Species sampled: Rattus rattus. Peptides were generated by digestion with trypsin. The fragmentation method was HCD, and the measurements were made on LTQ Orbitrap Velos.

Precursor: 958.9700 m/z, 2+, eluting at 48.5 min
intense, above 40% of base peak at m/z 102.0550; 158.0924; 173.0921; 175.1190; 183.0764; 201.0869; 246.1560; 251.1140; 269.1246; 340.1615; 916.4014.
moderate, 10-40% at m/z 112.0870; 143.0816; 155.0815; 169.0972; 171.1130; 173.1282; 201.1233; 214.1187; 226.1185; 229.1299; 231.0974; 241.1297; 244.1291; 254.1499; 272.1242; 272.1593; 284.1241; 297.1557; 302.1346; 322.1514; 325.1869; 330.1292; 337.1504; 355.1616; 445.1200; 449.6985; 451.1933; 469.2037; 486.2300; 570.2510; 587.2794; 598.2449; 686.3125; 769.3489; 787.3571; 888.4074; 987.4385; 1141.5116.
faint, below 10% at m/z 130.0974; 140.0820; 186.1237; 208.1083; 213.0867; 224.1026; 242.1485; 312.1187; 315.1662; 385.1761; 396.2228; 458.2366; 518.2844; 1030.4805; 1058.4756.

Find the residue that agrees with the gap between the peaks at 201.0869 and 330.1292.
Measured gap 129.0423 versus residue mass 129.0426: a match to glutamate (E).

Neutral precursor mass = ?
1915.925 Da, calculated as (m/z − 1.00728) × 2.

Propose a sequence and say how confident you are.
[Acetyl]-SAEREATEAATVAAAAEAR (prob. 0.99)

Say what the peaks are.
102.0550 is a1; 112.0870 is imm R-NH3; 143.0816 is int AA; 158.0924 is y1-NH3; 171.1130 is int VA; 173.0921 is a2; 173.1282 is int TV-CO; 175.1190 is y1; 183.0764 is b2-H2O; 201.0869 is b2; 201.1233 is int TV; 213.0867 is int TE-H2O; 214.1187 is int AAA; 226.1185 is int AAT-H2O; 229.1299 is y2-NH3; 231.0974 is int TE; 242.1485 is int VAA; 244.1291 is int AAT; 246.1560 is y2; 254.1499 is int ATV-H2O; 272.1242 is int EAA; 272.1593 is int ATV; 302.1346 is a3; 312.1187 is b3-H2O; 330.1292 is b3; 458.2366 is a4; 469.2037 is b4-NH3; 486.2300 is b4; 598.2449 is b5-NH3; 686.3125 is b6; 769.3489 is b7-H2O; 787.3571 is b7; 888.4074 is a8; 916.4014 is b8; 987.4385 is b9; 1030.4805 is a10; 1058.4756 is b10; 1141.5116 is b11-H2O

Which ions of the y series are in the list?
y1 and y2.

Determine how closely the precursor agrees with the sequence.
Error in ppm: +1.0 (calculated m/z 958.9691).